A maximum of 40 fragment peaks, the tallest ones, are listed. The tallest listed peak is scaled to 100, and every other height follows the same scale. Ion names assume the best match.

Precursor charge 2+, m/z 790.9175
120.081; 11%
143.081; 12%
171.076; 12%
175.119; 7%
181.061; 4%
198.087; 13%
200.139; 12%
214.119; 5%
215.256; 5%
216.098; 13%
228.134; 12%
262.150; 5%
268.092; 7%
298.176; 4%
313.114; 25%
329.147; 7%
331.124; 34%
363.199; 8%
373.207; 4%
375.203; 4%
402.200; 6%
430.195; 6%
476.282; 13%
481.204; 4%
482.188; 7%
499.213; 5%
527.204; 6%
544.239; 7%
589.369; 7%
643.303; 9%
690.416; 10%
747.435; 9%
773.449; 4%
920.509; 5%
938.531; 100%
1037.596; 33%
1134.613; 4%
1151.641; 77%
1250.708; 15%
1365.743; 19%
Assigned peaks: 175.119: y1, 262.150: y2, 363.199: y3, 476.282: y4, 589.369: y5, 690.416: y6, 938.531: y8, 1037.596: y9, 1151.641: y10, 1250.708: y11, 1365.743: y12, 216.098: b2, 331.124: b3, 430.195: b4, 544.239: b5, 643.303: b6, 773.449: y7-H2O, 920.509: y8-H2O, 1134.613: y10-NH3, 198.087: b2-H2O, 313.114: b3-H2O, 527.204: b5-NH3, 402.200: a4, 214.119: VN internal, 329.147: DVN internal, 120.081: imm F
Best hit: (cam)-GTDVNVFTTILTSR - 65%

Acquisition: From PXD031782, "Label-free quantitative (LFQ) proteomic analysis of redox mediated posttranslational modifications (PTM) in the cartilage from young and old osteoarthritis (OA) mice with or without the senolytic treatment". Organism of origin: Mus musculus. Sample conditions: strain: C57BL/6; material: knee joint cartilage; health: osteoarthritis (anterior cruciate ligament transection). Enzyme: trypsin. For these measurements the instrument was Q Exactive HF.